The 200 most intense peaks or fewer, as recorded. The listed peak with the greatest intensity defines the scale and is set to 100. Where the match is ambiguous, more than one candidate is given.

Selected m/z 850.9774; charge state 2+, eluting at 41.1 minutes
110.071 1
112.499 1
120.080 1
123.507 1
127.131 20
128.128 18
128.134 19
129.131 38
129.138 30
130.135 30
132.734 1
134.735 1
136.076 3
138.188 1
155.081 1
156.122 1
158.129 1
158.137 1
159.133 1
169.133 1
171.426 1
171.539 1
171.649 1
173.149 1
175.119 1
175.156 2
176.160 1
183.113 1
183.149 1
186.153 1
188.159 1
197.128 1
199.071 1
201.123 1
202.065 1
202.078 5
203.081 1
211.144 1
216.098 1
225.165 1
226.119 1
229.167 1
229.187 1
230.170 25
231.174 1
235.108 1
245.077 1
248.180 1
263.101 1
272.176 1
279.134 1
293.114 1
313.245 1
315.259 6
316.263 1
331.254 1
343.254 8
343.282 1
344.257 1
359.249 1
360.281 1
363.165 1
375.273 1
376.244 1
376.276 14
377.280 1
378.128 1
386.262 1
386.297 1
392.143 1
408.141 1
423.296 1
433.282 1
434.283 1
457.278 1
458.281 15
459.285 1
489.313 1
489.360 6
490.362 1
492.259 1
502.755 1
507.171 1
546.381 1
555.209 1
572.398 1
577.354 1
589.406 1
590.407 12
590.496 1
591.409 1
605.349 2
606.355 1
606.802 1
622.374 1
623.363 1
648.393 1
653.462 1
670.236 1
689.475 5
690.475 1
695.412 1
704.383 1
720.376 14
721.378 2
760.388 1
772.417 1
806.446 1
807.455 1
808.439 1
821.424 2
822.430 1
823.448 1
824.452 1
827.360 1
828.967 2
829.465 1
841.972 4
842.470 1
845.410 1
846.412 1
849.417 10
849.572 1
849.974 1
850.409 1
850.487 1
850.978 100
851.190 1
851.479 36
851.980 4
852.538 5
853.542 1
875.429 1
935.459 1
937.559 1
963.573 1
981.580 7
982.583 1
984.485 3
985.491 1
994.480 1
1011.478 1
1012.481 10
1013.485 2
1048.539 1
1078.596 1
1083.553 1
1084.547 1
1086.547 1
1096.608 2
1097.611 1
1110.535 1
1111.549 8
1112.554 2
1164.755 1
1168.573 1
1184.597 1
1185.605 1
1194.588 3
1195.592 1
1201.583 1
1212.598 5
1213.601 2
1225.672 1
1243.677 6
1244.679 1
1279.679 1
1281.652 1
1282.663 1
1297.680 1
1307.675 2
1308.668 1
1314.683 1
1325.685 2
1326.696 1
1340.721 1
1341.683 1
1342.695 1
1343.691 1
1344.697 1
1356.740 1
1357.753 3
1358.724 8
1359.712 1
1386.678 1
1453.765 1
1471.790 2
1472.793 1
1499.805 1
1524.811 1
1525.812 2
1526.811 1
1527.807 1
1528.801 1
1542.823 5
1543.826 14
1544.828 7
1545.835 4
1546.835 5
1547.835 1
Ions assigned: 120.08 is immonium F; 127.13 is tag reporter; 128.13 is tag reporter; 128.13 is tag reporter; 129.13 is tag reporter; 129.14 is tag reporter; 130.14 is tag reporter; 136.08 is immonium Y; 183.11 is internal VT-H2O; 201.12 is internal VT; 230.17 is tag ion; 231.17 is tag ion M+1; 235.11 is internal DF-CO; 245.08 is internal DE; 263.10 is internal DF; 293.11 is internal EY; 315.26 is a1; 316.26 is a1 M+1; 343.25 is b1; 344.26 is b1 M+1; 359.25 is y1-NH3; 376.28 is y1; 377.28 is y1 M+1; 378.13 is internal DFD; 392.14 is internal FDE; 408.14 is internal DEY; 458.28 is b2; 459.29 is b2 M+1; 489.36 is y2; 490.36 is y2 M+1; 507.17 is internal DFDE; 555.21 is internal FDEY; 572.40 is y3-H2O; 577.35 is a3; 590.41 is y3; 591.41 is y3 M+1; 605.35 is b3; 606.36 is b3 M+1; 689.48 is y4; 690.48 is y4 M+1; 720.38 is b4; 721.38 is b4 M+1; 841.97 is prec-H2O++; 842.47 is prec-H2O++ M+1; 850.98 is prec++; 851.48 is prec++ M+1; 851.98 is prec++ M+2; 963.57 is y6-H2O; 981.58 is y6; 982.58 is y6 M+1; 984.49 is a6; 985.49 is a6 M+1; 994.48 is b6-H2O; 1012.48 is b6; 1013.49 is b6 M+1; 1078.60 is y7-H2O; 1083.55 is a7; 1084.55 is a7 M+1; 1096.61 is y7; 1097.61 is y7 M+1; 1111.55 is b7; 1112.55 is b7 M+1; 1184.60 is a8; 1185.61 is a8 M+1; 1194.59 is b8-H2O; 1195.59 is b8-H2O M+1; 1212.60 is b8; 1213.60 is b8 M+1; 1225.67 is y8-H2O; 1243.68 is y8; 1244.68 is y8 M+1; 1297.68 is a9; 1307.68 is b9-H2O; 1308.67 is b9-H2O M+1; 1325.69 is b9; 1326.70 is b9 M+1; 1341.68 is y9-NH3; 1342.70 is y9-NH3 M+1
Best match: [TMT6plex]-LDFDEYVTLK[TMT6plex] - 99%
Mods: a TMT 6/10/11-plex tag on the N-terminus and a TMT 6/10/11-plex tag on K10
Chemical formula: C74[13C]8H127N13[15N]2O23
Precursor error: -2.1 ppm
Bonds covered: 8 of 9
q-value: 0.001
Observed mass: 1699.940 Da
Residues whose order the peaks leave open: E5-Y6

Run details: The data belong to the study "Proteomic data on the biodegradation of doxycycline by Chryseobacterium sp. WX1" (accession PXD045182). The origin of the sample is Chryseobacterium sp. P567. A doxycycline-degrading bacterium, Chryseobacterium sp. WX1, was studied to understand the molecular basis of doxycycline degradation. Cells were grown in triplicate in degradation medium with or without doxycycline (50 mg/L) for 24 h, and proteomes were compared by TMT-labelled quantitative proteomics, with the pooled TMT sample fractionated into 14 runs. Digest: trypsin. Which instrument and fragmentation? Orbitrap Exploris 480 and HCD.